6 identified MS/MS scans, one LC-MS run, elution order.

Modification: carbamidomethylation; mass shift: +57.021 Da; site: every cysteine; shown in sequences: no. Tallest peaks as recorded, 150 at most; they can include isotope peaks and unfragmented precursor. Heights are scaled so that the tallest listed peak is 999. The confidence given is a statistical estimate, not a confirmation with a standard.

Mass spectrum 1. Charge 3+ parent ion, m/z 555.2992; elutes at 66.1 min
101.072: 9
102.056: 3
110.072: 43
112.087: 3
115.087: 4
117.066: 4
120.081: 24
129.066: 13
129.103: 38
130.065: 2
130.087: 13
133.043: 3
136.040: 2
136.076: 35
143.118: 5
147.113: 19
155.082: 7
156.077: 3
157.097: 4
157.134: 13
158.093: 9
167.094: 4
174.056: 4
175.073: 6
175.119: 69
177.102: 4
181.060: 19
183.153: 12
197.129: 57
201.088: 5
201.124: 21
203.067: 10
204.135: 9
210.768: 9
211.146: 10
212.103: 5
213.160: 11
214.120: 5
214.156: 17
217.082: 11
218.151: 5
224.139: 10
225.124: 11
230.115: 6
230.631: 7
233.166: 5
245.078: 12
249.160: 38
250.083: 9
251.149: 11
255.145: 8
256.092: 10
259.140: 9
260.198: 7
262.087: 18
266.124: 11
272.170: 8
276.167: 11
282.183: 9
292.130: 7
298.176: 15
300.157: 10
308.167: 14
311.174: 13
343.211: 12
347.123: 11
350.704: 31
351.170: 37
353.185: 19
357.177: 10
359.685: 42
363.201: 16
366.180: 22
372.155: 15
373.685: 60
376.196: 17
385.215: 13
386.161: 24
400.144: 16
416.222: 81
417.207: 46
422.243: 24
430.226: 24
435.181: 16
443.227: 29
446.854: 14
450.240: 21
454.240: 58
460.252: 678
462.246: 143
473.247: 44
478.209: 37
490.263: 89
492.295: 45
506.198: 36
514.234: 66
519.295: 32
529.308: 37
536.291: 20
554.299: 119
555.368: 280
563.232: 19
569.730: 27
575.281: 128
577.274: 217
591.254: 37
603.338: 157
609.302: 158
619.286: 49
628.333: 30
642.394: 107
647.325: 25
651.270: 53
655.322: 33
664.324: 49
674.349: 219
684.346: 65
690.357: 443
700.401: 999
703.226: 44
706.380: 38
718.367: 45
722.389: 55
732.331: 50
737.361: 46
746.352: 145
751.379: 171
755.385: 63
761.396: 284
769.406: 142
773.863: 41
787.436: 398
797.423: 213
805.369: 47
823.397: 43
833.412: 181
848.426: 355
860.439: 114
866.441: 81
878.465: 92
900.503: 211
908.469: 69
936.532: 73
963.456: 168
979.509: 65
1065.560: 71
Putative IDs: {"QIQEQHLLVDPTSR": "99%"}
PTMs: none
Formula: C71H118N22O24
Backbone bonds with an ion: 7 of 13
Protein: 26S proteasome non-ATPase regulatory subunit,putative (BN1205_049350, B9Q0T7)
Protein's organism: Toxoplasma gondii
Assigned peaks: 460.252 -> y4; 787.436 -> y7; 674.349 -> y6; 609.302 -> b5-H2O; 746.352 -> b6-H2O; 575.281 -> y5; 860.439 -> b7-NH3; 175.119 -> y1; 373.685 -> b6-H2O²⁺; 492.295 -> internal QHLL; 110.072 -> imm(H); 519.295 -> y9²⁺; 443.227 -> y4-NH3; 430.226 -> b7-H2O²⁺; 353.185 -> b3-NH3; 214.156 -> a2; 363.201 -> y3; 385.215 -> y7-H2O²⁺; 225.124 -> b2-NH3; 224.139 -> b2-H2O; 101.072 -> a1; 158.093 -> y1-NH3; 230.631 -> y4²⁺; 112.087 -> imm(R-NH3); 102.056 -> imm(E)
Probable co-eluting peptide: GSDSALDWTR, 2+, precursor 554.26. Ions: 276.167 -> y2; 347.123 -> b4; 462.246 -> y3; 577.274 -> y4; 690.357 -> y5; 761.396 -> y6; 848.426 -> y7; 963.456 -> y8

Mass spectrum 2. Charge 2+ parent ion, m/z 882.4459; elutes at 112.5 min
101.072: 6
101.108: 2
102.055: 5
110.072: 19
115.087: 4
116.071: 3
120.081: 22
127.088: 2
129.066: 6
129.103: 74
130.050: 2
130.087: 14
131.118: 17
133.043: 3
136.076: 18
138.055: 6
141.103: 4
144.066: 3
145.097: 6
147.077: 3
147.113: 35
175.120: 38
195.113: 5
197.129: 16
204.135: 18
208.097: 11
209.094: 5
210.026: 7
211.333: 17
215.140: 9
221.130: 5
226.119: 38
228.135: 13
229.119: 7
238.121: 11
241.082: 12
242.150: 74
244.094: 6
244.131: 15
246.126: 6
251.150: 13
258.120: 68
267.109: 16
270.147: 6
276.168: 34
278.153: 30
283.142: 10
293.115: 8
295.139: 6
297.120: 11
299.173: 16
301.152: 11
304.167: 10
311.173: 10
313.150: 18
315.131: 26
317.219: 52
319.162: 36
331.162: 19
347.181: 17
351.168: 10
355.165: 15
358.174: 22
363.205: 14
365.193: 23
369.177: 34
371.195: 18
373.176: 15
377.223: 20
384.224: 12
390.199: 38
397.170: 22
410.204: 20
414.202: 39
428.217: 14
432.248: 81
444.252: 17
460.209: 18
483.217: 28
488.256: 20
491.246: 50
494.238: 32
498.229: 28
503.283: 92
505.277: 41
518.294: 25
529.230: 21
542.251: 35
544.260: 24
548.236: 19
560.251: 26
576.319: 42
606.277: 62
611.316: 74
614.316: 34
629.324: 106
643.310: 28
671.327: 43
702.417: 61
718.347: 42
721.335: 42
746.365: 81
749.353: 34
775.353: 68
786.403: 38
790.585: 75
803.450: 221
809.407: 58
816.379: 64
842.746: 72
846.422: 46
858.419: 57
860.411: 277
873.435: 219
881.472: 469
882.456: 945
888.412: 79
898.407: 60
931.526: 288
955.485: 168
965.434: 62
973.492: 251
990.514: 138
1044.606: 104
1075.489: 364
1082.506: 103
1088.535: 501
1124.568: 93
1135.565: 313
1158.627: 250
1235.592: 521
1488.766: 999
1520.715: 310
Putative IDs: {"KNDGTISTEELAQVMK": "99%"}
PTMs: none
Formula: C73H126N20O28S
Backbone bonds with an ion: 8 of 15
Protein: Calmodulin (BN1205_106470, B9PZ33)
Protein's organism: Toxoplasma gondii
Assigned peaks: 1075.489 -> b10; 1135.565 -> y10; 873.435 -> prec-H2O²⁺; 629.324 -> b6; 611.316 -> b6-H2O; 129.103 -> y1-H2O; 809.407 -> b15²⁺; 576.319 -> y5; 505.277 -> y4; 226.119 -> b2-NH3; 147.113 -> y1; 278.153 -> y2; 498.229 -> b5-H2O; 358.174 -> b3; 377.223 -> y3; 488.256 -> y4-NH3; 130.087 -> y1-NH3; 101.072 -> imm(Q); 102.055 -> imm(E); 101.108 -> a1

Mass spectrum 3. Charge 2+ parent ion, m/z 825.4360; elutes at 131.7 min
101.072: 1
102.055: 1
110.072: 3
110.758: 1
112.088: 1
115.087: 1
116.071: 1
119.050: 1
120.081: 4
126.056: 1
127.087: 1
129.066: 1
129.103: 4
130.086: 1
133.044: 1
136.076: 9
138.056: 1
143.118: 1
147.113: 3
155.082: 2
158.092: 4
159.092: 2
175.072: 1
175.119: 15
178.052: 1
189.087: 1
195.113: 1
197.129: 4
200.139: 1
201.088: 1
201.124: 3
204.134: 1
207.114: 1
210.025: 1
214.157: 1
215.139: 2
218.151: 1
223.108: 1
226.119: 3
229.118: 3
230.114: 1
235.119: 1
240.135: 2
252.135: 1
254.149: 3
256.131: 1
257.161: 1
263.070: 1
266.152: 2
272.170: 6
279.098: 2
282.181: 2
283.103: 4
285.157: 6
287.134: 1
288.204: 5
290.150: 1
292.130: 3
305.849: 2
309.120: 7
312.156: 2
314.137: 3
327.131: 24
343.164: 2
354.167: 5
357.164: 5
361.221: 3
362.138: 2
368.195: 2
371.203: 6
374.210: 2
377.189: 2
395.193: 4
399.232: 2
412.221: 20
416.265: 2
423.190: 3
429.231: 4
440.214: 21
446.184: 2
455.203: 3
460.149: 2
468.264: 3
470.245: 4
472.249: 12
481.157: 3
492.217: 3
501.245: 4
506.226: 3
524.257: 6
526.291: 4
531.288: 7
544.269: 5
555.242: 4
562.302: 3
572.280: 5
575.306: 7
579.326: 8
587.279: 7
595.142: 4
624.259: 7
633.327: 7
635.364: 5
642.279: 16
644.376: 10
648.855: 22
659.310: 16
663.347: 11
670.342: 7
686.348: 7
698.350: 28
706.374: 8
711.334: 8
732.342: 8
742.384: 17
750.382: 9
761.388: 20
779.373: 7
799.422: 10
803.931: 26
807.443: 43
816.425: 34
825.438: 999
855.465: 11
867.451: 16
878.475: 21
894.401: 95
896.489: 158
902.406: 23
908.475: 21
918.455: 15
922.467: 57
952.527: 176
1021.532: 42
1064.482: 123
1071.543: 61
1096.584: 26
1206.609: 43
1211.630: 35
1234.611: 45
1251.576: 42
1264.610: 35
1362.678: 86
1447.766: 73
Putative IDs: {"(pyro)-QLESTRPLYYQLR": "99%"}
PTMs: cyclisation to pyroglutamate on the N-terminus
Formula: C75H116N20O22
Backbone bonds with an ion: 8 of 12
Protein: glycine--tRNA ligase (BN1205_077460, B9QBW5)
Protein's organism: Toxoplasma gondii
Assigned peaks: 825.438 -> prec²⁺; 952.527 -> y7; 1362.678 -> b11; 1071.543 -> b9; 1234.611 -> b10; 816.425 -> prec-H2O²⁺; 698.350 -> b6; 648.855 -> y10²⁺; 908.475 -> b8; 742.384 -> y5; 175.119 -> y1; 855.465 -> y6; 136.076 -> imm(Y); 579.326 -> y4; 288.204 -> y2; 354.167 -> b3; 158.092 -> y1-NH3; 197.129 -> a2; 562.302 -> y4-NH3; 423.190 -> b4-H2O; 399.232 -> y3-NH3; 416.265 -> y3; 374.210 -> internal PLY; 102.055 -> imm(E); 101.072 -> imm(Q); 207.114 -> b2-H2O; 112.088 -> imm(R-NH3)

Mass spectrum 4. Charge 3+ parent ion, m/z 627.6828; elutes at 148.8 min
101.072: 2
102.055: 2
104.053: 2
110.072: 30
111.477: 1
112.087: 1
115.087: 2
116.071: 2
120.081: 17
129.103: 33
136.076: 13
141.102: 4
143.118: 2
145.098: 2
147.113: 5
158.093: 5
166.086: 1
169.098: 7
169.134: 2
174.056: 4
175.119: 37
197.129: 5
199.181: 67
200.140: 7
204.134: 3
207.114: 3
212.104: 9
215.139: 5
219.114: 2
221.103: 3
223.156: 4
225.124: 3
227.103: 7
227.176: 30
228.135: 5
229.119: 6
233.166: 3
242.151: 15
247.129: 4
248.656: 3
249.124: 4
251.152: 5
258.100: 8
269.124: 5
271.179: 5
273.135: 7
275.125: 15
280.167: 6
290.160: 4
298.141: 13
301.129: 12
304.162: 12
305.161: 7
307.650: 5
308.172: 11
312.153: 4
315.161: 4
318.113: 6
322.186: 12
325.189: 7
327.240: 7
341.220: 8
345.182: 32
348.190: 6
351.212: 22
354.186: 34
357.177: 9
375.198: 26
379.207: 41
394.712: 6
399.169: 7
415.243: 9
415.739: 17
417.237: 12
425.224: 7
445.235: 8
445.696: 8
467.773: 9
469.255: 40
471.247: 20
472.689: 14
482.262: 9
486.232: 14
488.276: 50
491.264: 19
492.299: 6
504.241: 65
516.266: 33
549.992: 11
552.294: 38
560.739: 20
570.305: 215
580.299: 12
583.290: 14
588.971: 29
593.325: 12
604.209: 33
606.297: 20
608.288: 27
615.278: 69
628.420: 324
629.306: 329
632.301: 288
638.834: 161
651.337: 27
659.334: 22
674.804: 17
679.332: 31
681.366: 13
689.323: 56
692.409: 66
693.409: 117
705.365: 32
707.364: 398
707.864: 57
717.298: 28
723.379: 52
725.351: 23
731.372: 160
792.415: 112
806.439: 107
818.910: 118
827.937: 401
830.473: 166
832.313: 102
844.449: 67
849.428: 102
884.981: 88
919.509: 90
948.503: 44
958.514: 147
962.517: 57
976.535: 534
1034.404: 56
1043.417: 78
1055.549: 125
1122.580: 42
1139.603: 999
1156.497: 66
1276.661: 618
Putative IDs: {"LLAGLHHYGLVHTFFR": "99%"}
PTMs: none
Formula: C91H133N25O19
Backbone bonds with an ion: 12 of 15
Assigned peaks: 1139.603 -> y9; 1276.661 -> y10; 976.535 -> y8; 827.937 -> y14²⁺; 707.364 -> y5; 570.305 -> y4; 638.834 -> y10²⁺; 792.415 -> y13²⁺; 806.439 -> y6; 919.509 -> y7; 199.181 -> a2; 962.517 -> b9; 1122.580 -> y9-NH3; 379.207 -> internal AGLH; 469.255 -> y3; 552.294 -> y4-H2O; 175.119 -> y1; 354.186 -> y5²⁺; 345.182 -> y5-H2O²⁺; 110.072 -> imm(H); 227.176 -> b2; 120.081 -> imm(F); 242.151 -> internal LAG; 275.125 -> internal HH; 136.076 -> imm(Y); 322.186 -> y2; 301.129 -> internal HY; 308.172 -> internal GLH; 273.135 -> internal HY-CO; 305.161 -> y2-NH3; 394.712 -> y6-H2O²⁺; 158.093 -> y1-NH3; 251.152 -> internal LH; 249.124 -> internal TF; 223.156 -> internal LH-CO; 247.129 -> internal HH-CO; 112.087 -> imm(R-NH3)

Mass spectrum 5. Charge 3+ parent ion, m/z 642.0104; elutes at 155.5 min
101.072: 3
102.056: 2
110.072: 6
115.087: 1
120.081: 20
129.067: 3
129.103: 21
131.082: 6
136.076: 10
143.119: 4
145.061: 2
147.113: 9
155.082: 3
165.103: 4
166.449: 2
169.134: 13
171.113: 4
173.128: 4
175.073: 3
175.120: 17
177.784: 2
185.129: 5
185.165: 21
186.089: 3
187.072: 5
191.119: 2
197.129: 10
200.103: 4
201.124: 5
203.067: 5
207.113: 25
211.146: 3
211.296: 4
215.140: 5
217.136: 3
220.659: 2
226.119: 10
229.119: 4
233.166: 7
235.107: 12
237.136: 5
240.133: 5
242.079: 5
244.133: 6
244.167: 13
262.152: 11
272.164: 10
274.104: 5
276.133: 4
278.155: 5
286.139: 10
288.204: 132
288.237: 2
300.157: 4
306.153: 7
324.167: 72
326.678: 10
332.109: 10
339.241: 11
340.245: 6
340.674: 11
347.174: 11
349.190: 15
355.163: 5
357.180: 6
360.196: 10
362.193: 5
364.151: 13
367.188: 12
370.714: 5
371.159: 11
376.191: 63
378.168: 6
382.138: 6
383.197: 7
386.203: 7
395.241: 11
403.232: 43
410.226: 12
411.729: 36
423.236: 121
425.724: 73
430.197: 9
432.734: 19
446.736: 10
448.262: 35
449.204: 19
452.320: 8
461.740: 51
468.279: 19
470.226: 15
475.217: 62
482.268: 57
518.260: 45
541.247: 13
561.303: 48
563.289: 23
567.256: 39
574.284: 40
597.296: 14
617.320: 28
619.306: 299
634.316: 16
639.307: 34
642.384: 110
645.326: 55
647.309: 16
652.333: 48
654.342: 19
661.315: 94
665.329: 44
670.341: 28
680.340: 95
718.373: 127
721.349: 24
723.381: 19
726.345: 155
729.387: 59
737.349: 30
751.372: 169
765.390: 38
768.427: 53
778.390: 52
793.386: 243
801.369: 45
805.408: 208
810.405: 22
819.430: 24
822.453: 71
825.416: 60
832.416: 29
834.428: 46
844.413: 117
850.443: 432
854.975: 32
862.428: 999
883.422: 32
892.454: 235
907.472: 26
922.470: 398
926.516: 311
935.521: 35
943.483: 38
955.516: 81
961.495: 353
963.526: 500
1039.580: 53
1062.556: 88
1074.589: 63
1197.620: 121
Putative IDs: {"GKEDHIAVLVGSVTDDIR": "99%"}
PTMs: none
Formula: C82H138N24O29
Backbone bonds with an ion: 14 of 17
Protein: 60S ribosomal protein L18, putative (BN1205_007800, B6KV50)
Protein's organism: Toxoplasma gondii
Assigned peaks: 862.428 -> y8; 963.526 -> b9; 850.443 -> b8; 961.495 -> y9; 619.306 -> y5; 805.408 -> y7; 751.372 -> b7; 288.204 -> y2; 718.373 -> y6; 844.413 -> y8-H2O; 680.340 -> b6; 425.724 -> b8²⁺; 822.453 -> a8; 376.191 -> b7²⁺; 1074.589 -> y10; 482.268 -> b9²⁺; 518.260 -> y4; 403.232 -> y3; 567.256 -> b5; 943.483 -> y9-H2O; 810.405 -> b16-NH3²⁺; 723.381 -> a7; 175.120 -> y1; 367.188 -> b7-H2O²⁺; 340.674 -> b6²⁺; 332.109 -> internal TDD; 430.197 -> b4; 386.203 -> y3-NH3; 110.072 -> imm(H); 382.138 -> internal EDH; 201.124 -> internal VT; 185.129 -> internal IA; 143.119 -> internal AV-CO; 229.119 -> internal DI; 171.113 -> internal AV; 173.128 -> internal VT-CO; 102.056 -> imm(E); 145.061 -> internal GS
Probable co-eluting peptide: SVHVPSGEVLPVYDVAMK, 3+, precursor 643.01. Ions: 147.113 -> y1; 278.155 -> y2; 324.167 -> b3; 349.190 -> y3; 423.236 -> b4; 448.262 -> y4; 563.289 -> y5; 793.386 -> b8; 825.416 -> y7; 892.454 -> b9; 922.470 -> y8

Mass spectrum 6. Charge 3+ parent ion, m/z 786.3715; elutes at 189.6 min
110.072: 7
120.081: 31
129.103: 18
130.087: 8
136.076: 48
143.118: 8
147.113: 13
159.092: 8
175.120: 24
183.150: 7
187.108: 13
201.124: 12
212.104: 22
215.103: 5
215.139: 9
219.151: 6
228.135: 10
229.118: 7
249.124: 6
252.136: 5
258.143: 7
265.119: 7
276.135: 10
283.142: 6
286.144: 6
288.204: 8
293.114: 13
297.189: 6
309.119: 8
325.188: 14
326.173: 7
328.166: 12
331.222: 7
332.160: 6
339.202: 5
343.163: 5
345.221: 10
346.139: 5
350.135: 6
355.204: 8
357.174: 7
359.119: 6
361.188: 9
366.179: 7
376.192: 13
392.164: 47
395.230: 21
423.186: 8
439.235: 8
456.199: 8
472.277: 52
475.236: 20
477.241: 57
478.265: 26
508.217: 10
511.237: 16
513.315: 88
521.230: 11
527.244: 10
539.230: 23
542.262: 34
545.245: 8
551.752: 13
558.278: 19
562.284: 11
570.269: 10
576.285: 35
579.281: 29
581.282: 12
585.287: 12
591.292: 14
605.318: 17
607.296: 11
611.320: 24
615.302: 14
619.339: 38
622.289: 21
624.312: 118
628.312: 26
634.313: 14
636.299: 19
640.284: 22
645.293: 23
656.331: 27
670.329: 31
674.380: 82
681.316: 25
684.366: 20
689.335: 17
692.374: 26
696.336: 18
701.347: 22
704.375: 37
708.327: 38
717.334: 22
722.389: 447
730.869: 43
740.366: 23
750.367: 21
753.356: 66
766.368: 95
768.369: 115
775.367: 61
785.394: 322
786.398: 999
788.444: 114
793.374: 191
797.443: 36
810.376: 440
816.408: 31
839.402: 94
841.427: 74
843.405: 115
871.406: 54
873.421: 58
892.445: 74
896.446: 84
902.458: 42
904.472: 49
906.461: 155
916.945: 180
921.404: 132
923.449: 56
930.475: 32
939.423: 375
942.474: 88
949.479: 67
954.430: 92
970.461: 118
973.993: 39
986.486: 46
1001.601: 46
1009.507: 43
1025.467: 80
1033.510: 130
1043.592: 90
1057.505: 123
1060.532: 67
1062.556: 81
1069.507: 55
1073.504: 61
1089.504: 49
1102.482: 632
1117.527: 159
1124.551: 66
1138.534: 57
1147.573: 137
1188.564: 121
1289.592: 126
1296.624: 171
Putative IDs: {"DVSKDTFIYSVYEGEFTNSR": "99%"}
PTMs: none
Formula: C105H153N25O37
Backbone bonds with an ion: 12 of 19
Protein: Putative transmembrane protein (BN1205_067640, B9PMQ5)
Protein's organism: Toxoplasma gondii
Assigned peaks: 1102.482 -> y9; 810.376 -> y7; 939.423 -> y8; 793.374 -> b7; 906.461 -> b8; 921.404 -> y8-H2O; 624.312 -> y5; 753.356 -> y6; 775.367 -> b7-H2O; 1138.534 -> b10-H2O; 477.241 -> y4; 1069.507 -> b9; 136.076 -> imm(Y); 120.081 -> imm(F); 628.312 -> b11²⁺; 175.120 -> y1; 717.334 -> y12-H2O²⁺; 701.347 -> b12-NH3²⁺; 376.192 -> y3; 187.108 -> a2; 551.752 -> y9²⁺; 607.296 -> y5-NH3; 570.269 -> b10-NH3²⁺; 527.244 -> b5-H2O; 350.135 -> internal YEG; 215.103 -> b2
Probable co-eluting peptide: ALKEQNIFVVVVNPNIATVQTSQHM(ox)ADR, 4+, precursor 785.41. Ions: 508.217 -> y4; 684.366 -> b6; 1043.592 -> b9; 1289.592 -> y11

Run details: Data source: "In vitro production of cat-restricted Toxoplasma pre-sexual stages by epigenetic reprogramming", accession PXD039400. Species in the dataset: Homo sapiens and Toxoplasma gondii RH. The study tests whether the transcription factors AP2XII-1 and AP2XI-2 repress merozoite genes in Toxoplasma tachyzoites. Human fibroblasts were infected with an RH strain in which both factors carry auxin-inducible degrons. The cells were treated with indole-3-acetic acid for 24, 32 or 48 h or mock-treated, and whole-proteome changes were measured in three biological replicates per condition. Conditions of this sample: strain: RH AP2XII-1 mAID / AP2XI-2 mAID; material: infected human foreskin fibroblast cells; genotype: AP2XII-1 and AP2XI-2 conditional double knockdown (auxin-inducible degron); treatment: indole-3-acetic acid (AP2 depletion); time: 48 h; medium: DMEM with 10% fetal bovine serum. Enzymatic digestion was performed using trypsin. Instrument of acquisition: Q Exactive HF.